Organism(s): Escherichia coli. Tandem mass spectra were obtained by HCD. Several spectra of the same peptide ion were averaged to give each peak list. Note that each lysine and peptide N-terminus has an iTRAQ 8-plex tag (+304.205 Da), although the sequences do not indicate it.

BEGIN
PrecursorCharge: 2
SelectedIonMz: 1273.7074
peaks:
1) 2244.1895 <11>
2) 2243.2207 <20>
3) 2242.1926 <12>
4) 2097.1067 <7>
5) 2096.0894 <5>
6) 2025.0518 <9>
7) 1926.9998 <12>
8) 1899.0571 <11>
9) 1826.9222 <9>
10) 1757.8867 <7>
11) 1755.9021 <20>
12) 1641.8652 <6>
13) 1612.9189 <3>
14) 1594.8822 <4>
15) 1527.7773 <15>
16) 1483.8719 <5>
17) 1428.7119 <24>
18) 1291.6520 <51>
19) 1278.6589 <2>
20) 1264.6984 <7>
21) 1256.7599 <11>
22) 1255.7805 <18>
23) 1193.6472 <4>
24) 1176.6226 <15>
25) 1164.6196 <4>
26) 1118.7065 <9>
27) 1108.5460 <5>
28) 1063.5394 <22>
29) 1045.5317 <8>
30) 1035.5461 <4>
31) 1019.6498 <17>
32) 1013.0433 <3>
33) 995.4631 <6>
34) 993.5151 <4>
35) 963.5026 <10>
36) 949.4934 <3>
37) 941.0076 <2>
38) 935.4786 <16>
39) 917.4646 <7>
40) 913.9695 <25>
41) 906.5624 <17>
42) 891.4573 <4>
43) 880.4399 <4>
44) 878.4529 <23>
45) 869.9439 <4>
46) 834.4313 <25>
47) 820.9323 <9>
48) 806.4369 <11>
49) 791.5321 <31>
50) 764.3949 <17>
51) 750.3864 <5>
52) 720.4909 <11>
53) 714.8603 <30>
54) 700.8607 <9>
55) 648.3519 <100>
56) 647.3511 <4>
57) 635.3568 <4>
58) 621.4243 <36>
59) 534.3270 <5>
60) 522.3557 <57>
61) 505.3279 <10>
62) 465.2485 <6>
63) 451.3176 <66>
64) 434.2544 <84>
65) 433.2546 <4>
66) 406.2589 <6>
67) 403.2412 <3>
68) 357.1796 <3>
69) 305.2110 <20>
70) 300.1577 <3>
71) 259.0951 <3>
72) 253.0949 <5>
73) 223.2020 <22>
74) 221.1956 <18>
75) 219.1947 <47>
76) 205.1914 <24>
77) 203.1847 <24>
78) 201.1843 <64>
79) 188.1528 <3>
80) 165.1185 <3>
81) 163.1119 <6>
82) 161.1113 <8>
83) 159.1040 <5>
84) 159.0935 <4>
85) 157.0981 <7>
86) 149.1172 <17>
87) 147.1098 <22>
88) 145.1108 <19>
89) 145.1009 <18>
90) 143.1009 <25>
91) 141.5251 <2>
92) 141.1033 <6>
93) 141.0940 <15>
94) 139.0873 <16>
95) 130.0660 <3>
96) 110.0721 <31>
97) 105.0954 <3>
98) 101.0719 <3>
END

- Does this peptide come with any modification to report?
  None.

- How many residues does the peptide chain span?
  The peptide is 17 residues long.

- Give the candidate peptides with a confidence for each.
  1. EVDWTQLDHVIDAVVAK (0.99)

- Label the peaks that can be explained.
  y1 (451.3176) | y2 (522.3557) | y3 (621.4243) | y4 (720.4909) | y5 (791.5321) | y6 (906.5624) | y7 (1019.6498) | y8 (1118.7065) | y9 (1255.7805) | y11 (1483.8719) | y14 (1899.0571) | b1 (434.2544) | b3 (648.3519) | b4 (834.4313) | b5 (935.4786) | b6 (1063.5394) | b7 (1176.6226) | b8 (1291.6520) | b9 (1428.7119) | b9++ (714.8603) | b10 (1527.7773) | b10++ (764.3949) | b11++ (820.9323) | b12 (1755.9021) | b12++ (878.4529) | b13 (1826.9222) | b13++ (913.9695) | b14++ (963.5026) | b15 (2025.0518) | b15++ (1013.0433) | b16 (2096.0894) | b5-H2O (917.4646) | b6-H2O (1045.5317) | b12-NH3++ (869.9439) | a1 (406.2589) | a2 (505.3279) | a4 (806.4369) | a6 (1035.5461) | p-H2O++ (1264.6984) | internal-DH (253.0949) | internal-IDA (300.1577) | internal-QLD (357.1796) | internal-LDHV (465.2485) | immonium Q (101.0719) | immonium H (110.0721) | immonium W (159.0935) | whole tag (305.2110) | b16 13C (2097.1067)

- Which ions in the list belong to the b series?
  b1, b3, b4, b5, b6, b7, b8, b9, b10, b11, b12, b13, b14, b15 and b16.

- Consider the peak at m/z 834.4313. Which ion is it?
  The m/z 834.4313 peak is b4, meaning the first 4 residues (EVDW), charge 1+.

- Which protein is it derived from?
  NADH-quinone oxidoreductase subunit G (nuoG, P33602), residues 663 to 679.

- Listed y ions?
  y1, y2, y3, y4, y5, y6, y7, y8, y9, y11 and y14.